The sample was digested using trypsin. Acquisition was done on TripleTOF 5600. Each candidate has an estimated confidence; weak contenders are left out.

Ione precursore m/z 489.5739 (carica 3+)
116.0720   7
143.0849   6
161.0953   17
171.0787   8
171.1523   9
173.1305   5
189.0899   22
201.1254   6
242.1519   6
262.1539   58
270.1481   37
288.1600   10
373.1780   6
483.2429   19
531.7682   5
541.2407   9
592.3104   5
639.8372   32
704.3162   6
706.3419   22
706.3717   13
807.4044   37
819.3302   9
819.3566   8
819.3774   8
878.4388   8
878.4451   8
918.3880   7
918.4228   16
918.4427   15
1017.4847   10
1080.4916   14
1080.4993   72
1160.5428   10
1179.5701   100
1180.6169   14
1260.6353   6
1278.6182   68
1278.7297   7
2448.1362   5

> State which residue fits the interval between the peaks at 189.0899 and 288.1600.
That is a gap of 99.0701, so it matches valine (V) (residue mass 99.0684).

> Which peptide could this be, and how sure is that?
STVVDSATGGSKDSR
Confidence: highly likely
Alternatives: none in contention

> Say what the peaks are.
161.10: a2
171.08: b2-H2O
173.13: int. TV-CO
189.09: b2
201.13: int. TV
262.15: y2
270.15: b3-H2O
288.16: b3
373.18: int. VDSA
483.24: y10(2+)
592.31: y5
639.84: y13(2+)
706.34: y7
807.40: y8
878.44: y9
1080.49: y11
1179.57: y12
1260.64: y13-H2O
1278.62: y13

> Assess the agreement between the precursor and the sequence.
m/z calculated: 489.5742. Resulting error: -0.7 ppm.

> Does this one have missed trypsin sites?
1, after K12.

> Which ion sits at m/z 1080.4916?
What appears at m/z 1080.4916 is y11, namely the last 11 residues (DSATGGSKDSR), charge 1+.

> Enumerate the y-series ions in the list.
y2, y5, y7, y8, y9, y10, y11, y12 and y13.